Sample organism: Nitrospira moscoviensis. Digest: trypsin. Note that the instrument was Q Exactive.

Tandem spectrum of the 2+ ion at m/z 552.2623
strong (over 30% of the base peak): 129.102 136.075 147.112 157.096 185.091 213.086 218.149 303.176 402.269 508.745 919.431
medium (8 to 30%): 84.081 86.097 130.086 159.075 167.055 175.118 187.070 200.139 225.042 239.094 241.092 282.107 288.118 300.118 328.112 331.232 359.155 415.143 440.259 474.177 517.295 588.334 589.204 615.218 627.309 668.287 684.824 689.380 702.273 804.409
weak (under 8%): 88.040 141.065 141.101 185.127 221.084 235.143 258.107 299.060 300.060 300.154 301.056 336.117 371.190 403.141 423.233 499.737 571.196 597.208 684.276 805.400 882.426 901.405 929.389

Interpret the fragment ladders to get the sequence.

With a charge of 2+, the precursor at m/z 552.2623 amounts to 1102.510 Da as a neutral molecule.

y ions, from the C-terminus, starting at water plus a proton (19.018):
y1 147.112: +128.094 = K
y2 218.149: +71.037 = A
y3 331.232: +113.083 = L/I
y4 402.269: +71.037 = A
y5 517.295: +115.026 = D
y6 588.334: +71.039 = A
y7 689.380: +101.046 = T
y8 804.409: +115.029 = D
y9 919.431: +115.022 = D
MH+ - last y ion: 184.09 = a gap that could be P + S

Reading from the N-terminal end, the b series starts at a proton (1.007):
b2 185.091: +184.084 = a gap that could be P + S
b3 300.118: +115.027 = D
b4 415.143: +115.025 = D

What the steps support is <gap 184.084>DDTADALAK; they leave the rest open. Any L could be I.

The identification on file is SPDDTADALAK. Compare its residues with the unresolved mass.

184.084 Da is SP, whose residues add up to 184.085.
Whole peptide: calculated 1102.514 Da, measured 1102.510.

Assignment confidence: confident
Peak labels:
mz,ion
84.081,imm(K-NH3)
86.097,imm(L/I)
88.040,imm(D)
129.102,y1-H2O
130.086,y1-NH3
147.112,y1
157.096,a2
159.075,int. AD-CO
185.091,b2
185.127,int. AL
187.070,int. AD
200.139,y2-H2O
213.086,int. PD
218.149,y2
258.107,int. ADA
282.107,b3-H2O
288.118,int. DTA
300.118,b3
300.154,int. DAL
328.112,int. PDD
331.232,y3
359.155,int. TADA
371.190,int. ADAL
402.269,y4
403.141,int. DDTA
415.143,b4
499.737,y10-H2O(2+)
508.745,y10(2+)
517.295,y5
588.334,y6
689.380,y7
804.409,y8
919.431,y9